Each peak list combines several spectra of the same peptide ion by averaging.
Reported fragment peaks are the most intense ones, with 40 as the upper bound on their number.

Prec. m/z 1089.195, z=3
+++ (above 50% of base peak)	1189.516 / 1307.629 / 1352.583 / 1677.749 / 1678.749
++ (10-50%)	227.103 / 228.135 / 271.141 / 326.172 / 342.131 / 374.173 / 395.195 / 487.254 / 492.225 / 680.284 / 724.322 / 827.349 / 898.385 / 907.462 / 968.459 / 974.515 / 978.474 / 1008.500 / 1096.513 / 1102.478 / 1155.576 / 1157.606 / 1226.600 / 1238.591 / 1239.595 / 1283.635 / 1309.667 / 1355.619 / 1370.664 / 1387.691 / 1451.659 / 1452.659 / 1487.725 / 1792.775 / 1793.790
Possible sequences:
  EGSHIMLGAQNVDLN[HexNAc]LSGAFTGETSAAMLK | 30%
  EGS[HexNAc]HIMLGAQNVDLNLSGAFTGETSAAMLK | 15%
  EGSHIMLGAQN[HexNAc]VDLNLSGAFTGETSAAMLK | 10%
Interpreted peaks under the best match: 1370.66 -> y14 | 1008.50 -> y10 | 907.46 -> y9 | 1283.64 -> y13 | 1155.58 -> y11 | 1487.73 -> y27-H2O^2+ | 1226.60 -> y12

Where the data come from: Sample: Escherichia coli. These are HCD spectra.